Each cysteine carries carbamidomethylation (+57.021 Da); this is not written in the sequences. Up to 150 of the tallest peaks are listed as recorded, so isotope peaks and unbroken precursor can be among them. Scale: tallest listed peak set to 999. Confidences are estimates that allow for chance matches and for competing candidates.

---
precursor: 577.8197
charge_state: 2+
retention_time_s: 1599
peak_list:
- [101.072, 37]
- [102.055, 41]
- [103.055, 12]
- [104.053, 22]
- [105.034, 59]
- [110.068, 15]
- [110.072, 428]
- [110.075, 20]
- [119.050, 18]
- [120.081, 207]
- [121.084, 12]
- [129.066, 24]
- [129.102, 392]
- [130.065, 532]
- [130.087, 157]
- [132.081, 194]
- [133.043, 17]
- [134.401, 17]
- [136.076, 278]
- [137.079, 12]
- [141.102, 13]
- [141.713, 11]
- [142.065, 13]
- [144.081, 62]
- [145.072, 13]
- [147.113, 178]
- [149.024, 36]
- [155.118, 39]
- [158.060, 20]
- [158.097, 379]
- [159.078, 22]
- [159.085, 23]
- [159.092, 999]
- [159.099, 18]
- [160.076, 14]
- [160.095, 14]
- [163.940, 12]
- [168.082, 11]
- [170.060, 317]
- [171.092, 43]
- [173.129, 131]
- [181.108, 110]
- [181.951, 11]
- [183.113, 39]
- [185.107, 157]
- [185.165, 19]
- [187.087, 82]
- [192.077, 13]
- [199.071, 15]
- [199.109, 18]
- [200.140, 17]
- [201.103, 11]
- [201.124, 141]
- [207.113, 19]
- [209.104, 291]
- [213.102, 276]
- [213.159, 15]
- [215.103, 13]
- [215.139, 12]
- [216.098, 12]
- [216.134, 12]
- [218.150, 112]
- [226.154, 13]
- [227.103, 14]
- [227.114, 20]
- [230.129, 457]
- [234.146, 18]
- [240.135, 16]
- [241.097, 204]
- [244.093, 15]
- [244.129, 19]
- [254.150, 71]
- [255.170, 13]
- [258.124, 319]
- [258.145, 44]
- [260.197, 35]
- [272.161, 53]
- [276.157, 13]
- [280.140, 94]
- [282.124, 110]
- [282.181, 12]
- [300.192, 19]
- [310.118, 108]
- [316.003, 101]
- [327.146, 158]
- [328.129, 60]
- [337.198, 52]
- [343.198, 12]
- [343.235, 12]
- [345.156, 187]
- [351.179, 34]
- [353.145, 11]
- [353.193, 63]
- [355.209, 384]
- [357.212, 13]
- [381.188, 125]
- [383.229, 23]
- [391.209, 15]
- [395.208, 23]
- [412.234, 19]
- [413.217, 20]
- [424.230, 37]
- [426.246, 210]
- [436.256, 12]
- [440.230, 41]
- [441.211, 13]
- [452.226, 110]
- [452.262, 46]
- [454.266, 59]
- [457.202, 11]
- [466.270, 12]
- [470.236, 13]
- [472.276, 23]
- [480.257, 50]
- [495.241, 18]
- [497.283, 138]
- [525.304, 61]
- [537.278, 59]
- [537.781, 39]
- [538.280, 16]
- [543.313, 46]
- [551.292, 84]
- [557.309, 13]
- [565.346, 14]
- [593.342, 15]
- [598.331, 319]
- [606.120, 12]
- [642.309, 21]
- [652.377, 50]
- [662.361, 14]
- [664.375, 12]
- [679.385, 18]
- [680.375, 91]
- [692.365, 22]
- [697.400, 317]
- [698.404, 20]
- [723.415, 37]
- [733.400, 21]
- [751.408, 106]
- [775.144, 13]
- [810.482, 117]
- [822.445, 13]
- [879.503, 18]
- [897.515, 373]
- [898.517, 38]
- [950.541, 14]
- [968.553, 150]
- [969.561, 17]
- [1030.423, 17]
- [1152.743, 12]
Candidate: WASLVTAAHAK, probability 0.99
Modifications: none | Chemical formula: C53H83N15O14 | Theoretical neutral mass: 1153.6244 Da | Backbone bonds with an ion: 10 of 10 | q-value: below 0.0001 | Protein match: Unconventional myosin-VIIb (Myo7b, Q99MZ6) | Position in protein: 1366-1376 | Species: Mus musculus
Peak identities: {"110.072": "immonium H", "129.102": "y1-18", "130.087": "y1-17", "147.113": "y1", "159.078": "internal AS", "159.092": "immonium W", "160.095": "immonium W M+1", "181.108": "internal AH-28", "185.165": "internal LV-28", "200.140": "y2-18", "201.124": "y2-17", "209.104": "internal AH", "213.159": "internal LV", "218.150": "y2", "230.129": "a2", "244.129": "internal TAA", "254.150": "internal ASL-18", "258.124": "b2", "272.161": "internal ASL", "280.140": "internal AAH", "282.181": "internal SLV-18", "300.192": "internal SLV", "327.146": "b3-18", "337.198": "y3-18", "343.198": "internal VTAA", "345.156": "b3", "351.179": "internal AAHA", "355.209": "y3", "381.188": "internal TAAH", "426.246": "y4", "440.230": "b4-18", "480.257": "y5-17", "497.283": "y5", "557.309": "b5", "598.331": "y6", "679.385": "y7-18", "680.375": "y7-17", "697.400": "y7", "698.404": "y7 M+1", "810.482": "y8", "879.503": "y9-18", "897.515": "y9", "898.517": "y9 M+1", "950.541": "y10-18", "968.553": "y10", "969.561": "y10 M+1"}

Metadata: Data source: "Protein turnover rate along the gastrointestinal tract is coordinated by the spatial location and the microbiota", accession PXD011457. Species of origin: Mus musculus. Experimental condition: fraction: SAX fraction pH 3. Digestion was done with trypsin. Fragmented by HCD.